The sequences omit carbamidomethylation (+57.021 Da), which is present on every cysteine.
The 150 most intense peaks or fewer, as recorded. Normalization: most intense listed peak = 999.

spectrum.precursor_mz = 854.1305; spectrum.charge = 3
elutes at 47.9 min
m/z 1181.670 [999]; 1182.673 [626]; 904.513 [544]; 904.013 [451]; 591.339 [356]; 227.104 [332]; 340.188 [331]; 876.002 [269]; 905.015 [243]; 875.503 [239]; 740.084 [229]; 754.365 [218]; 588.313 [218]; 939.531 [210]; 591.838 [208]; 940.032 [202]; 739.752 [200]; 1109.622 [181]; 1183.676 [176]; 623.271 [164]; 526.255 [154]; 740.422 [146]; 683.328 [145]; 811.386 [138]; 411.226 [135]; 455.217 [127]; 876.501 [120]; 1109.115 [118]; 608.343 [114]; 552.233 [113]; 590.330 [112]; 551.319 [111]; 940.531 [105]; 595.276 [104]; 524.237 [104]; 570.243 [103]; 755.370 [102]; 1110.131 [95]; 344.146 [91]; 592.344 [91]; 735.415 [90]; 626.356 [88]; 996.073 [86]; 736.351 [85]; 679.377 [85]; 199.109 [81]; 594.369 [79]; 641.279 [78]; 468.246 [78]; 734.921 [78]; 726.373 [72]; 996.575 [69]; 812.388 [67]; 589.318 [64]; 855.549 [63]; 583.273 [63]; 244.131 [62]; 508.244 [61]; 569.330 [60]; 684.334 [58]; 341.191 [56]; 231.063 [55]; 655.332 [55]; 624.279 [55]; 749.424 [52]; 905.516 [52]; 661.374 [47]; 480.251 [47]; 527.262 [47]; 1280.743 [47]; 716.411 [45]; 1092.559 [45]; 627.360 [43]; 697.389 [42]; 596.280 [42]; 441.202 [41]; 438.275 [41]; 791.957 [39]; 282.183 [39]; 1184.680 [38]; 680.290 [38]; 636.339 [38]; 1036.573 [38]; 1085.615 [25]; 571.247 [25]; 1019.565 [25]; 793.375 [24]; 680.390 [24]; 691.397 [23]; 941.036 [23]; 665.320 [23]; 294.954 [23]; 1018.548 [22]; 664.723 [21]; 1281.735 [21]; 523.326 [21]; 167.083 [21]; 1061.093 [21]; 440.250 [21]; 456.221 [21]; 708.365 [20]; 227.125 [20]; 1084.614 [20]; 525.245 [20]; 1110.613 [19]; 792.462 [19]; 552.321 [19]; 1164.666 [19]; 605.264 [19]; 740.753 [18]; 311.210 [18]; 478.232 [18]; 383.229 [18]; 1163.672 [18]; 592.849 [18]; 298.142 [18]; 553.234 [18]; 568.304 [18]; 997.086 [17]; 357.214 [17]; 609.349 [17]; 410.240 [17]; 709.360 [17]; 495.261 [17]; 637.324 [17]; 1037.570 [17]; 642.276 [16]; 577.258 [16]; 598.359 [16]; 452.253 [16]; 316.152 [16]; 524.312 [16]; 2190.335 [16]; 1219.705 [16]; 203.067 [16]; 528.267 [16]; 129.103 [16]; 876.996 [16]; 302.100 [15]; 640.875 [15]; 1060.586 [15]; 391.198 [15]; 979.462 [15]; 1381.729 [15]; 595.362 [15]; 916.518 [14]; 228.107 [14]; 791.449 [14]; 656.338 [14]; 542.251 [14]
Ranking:
* DDLPELAGPALSTVPPASLKPTASGR - confident
Calculated mass: 2559.3544 Da
From protein: SNF-related serine/threonine-protein kinase (SNRK, Q9NRH2)
Position in protein: 414-439
Observed mass: 2559.370 Da
Residues whose order the peaks leave open: P9-A10, P16-A17, S18-L19, P21-R26
Annotated peaks: 199.109 = internal PT; 203.067 = a2; 227.104 = internal PE; 228.107 = internal PE iso1; 231.063 = b2; 282.183 = internal PAL; 316.152 = a3; 340.188 = internal LPE; 341.191 = internal LPE iso1; 344.146 = b3; 411.226 = internal PELA; 441.202 = b4; 455.217 = internal DLPE; 456.221 = internal DLPE iso1; 468.246 = internal PELAG; 542.251 = a5; 552.233 = b5-H2O; 553.234 = b5-H2O iso1; 569.330 = internal PALSTV; 570.243 = b5; 571.247 = b5 iso1; 588.313 = y6; 589.318 = y6 iso1; 591.339 = y12++; 591.838 = y12++ iso1; 592.344 = y12++ iso2; 592.849 = y12++ iso3; 594.369 = internal PPASLK; 640.875 = y13++; 655.332 = a6; 656.338 = a6 iso1; 665.320 = b6-H2O; 683.328 = b6; 684.334 = b6 iso1; 691.397 = y14++; 716.411 = y7; 726.373 = a7; 734.921 = y15++; 736.351 = b7-H2O; 739.752 = y23+++; 740.084 = y23+++ iso1; 740.422 = y23+++ iso2; 740.753 = y23+++ iso3; 754.365 = b7; 755.370 = b7 iso1; 791.449 = y16++; 793.375 = b8-H2O; 811.386 = b8; 812.388 = b8 iso1; 875.503 = y18++; 876.002 = y18++ iso1; 876.501 = y18++ iso2; 876.996 = y18++ iso3; 904.013 = y19++; 904.513 = y19++ iso1; 905.015 = y19++ iso2; 905.516 = y19++ iso3; 916.518 = y9; 939.531 = y20++; 940.032 = y20++ iso1; 940.531 = y20++ iso2; 941.036 = y20++ iso3; 996.073 = y21++; 996.575 = y21++ iso1; 1060.586 = y22++; 1061.093 = y22++ iso1; 1084.614 = y11; 1085.615 = y11 iso1; 1092.559 = b11; 1109.115 = y23++; 1109.622 = y23++ iso1; 1110.131 = y23++ iso2; 1163.672 = y12-H2O; 1164.666 = y12-H2O iso1; 1181.670 = y12; 1182.673 = y12 iso1; 1183.676 = y12 iso2; 1184.680 = y12 iso3; 1280.743 = y13

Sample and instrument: The analysed material came from Homo sapiens. Proteins were proteolysed with trypsin. Note that fragmentation was by HCD.